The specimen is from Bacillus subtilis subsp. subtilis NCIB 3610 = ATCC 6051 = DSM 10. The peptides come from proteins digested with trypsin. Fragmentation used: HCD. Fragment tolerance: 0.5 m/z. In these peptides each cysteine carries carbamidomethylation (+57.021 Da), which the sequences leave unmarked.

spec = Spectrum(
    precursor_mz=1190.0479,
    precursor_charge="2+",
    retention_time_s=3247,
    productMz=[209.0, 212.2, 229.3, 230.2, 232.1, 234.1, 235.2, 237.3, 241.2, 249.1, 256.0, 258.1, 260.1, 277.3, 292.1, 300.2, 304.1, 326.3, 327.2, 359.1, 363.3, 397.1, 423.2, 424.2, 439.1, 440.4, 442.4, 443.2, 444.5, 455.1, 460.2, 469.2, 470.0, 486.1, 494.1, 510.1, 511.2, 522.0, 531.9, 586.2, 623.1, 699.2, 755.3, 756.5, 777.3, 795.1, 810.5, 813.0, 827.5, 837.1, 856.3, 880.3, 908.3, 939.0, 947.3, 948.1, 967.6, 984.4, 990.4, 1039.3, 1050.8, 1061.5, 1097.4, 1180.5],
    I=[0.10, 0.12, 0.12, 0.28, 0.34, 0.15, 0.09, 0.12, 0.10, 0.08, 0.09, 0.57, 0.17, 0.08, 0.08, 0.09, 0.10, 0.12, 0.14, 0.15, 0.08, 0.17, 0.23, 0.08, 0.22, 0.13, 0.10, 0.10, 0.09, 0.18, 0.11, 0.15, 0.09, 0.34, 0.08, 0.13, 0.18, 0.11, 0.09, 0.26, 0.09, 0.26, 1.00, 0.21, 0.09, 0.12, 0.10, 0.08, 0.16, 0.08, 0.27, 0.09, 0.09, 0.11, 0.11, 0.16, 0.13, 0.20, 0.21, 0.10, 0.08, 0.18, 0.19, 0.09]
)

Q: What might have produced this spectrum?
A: ACYDSESLINEIQTPFNYSK
How sure: high

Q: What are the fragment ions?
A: 232.1 [b2]; 234.1 [y2]; 397.1 [y3]; 510.1 [b4]; 511.2 [y4]; 755.3 [y6]; 756.5 [y6 isotope]; 827.5 [y14^2]; 856.3 [y7]; 908.3 [b8-H2O]; 984.4 [y8]; 1039.3 [b9]; 1097.4 [y9]